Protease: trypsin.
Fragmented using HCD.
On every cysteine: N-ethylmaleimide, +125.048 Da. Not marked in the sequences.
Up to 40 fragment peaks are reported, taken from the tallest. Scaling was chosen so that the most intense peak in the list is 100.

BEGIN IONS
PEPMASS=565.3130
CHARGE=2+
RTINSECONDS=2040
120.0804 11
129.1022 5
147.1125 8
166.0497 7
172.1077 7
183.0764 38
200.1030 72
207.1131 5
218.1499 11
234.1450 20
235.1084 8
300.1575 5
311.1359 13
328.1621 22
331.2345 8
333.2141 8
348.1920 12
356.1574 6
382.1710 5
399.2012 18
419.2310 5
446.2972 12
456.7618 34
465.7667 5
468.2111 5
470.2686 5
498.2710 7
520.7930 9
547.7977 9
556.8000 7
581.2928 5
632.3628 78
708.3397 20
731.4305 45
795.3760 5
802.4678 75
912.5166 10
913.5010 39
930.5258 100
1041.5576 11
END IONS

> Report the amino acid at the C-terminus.
Lysine, symbol K.

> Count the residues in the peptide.
The peptide has 11 residues.

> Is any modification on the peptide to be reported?
No, nothing to report.

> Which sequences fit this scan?
- AQQAVGELVSK (0.99)

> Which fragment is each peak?
930.5258 y9, 632.3628 y6, 802.4678 y8, 200.1030 b2, 731.4305 y7, 913.5010 y9-NH3, 183.0764 b2-NH3, 456.7618 y9-H2O++, 328.1621 b3, 234.1450 y2, 399.2012 b4, 311.1359 b3-NH3, 446.2972 y4, 1041.5576 y10-NH3, 912.5166 y9-H2O, 520.7930 y10-H2O++, 333.2141 y3, 147.1125 y1, 498.2710 b5, 172.1077 a2, 556.8000 precursor-NH3++, 382.1710 b4-NH3, 129.1022 y1-H2O, 300.1575 GEL internal, 465.7667 y9++

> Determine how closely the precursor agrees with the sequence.
The calculated m/z equals 565.3142; accordingly, the error equals -2.2 ppm.